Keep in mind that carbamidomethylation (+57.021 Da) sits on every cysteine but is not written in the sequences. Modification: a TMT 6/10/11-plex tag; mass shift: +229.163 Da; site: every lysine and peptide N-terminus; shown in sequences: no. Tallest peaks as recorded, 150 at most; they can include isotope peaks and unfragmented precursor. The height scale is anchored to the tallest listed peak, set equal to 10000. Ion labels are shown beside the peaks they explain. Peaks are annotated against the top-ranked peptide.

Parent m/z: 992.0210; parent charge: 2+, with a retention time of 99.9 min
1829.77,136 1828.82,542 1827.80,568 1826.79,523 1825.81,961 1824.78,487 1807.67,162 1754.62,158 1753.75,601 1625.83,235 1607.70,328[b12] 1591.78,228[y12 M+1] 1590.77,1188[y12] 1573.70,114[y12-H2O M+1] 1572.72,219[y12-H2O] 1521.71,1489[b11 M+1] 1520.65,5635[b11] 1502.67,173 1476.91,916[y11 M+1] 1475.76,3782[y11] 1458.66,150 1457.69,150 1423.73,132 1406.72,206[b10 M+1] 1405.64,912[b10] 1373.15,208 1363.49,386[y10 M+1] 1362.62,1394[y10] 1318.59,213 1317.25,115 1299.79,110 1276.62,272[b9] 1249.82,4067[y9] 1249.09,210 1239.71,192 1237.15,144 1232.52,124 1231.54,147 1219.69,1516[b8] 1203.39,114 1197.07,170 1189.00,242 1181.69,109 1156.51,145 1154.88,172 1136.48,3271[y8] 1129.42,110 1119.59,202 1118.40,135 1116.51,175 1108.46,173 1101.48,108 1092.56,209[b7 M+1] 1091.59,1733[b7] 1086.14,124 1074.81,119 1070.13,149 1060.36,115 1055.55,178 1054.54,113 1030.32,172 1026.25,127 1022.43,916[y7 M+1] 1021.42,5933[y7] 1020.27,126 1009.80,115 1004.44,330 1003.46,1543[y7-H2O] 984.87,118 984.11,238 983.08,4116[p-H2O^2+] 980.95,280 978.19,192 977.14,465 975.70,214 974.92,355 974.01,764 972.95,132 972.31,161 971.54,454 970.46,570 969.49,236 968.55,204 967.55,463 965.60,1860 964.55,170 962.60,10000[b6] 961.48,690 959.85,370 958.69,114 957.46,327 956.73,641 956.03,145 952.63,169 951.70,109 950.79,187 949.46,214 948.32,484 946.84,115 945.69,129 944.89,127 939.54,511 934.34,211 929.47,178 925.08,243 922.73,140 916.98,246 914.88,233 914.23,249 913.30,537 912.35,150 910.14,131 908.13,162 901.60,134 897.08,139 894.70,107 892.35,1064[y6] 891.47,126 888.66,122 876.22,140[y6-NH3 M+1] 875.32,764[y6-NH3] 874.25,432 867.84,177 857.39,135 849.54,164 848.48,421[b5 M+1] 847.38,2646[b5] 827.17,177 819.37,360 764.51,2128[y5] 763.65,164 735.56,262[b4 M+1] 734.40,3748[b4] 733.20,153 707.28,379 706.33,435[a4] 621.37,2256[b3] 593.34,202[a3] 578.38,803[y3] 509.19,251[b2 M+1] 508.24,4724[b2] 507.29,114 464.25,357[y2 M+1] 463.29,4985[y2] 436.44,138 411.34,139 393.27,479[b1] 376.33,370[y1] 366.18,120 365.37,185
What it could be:
1. YDLILDEQGEDSK, near certain
PTMs: only the fixed ones
Cleavages seen: 12 of 12
From protein: Peptidyl-prolyl cis-trans isomerase-like 4 (Ppil4, Q9CXG3)
Protein's organism: Mus musculus
Observed mass: 1982.027 Da

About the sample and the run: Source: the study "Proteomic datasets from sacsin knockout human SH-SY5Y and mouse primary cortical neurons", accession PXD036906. Derived from Mus musculus. The protein sample was treated with trypsin for digestion. Fragmentation type: CID. Fragment masses are of low resolution, good to about 0.5 m/z.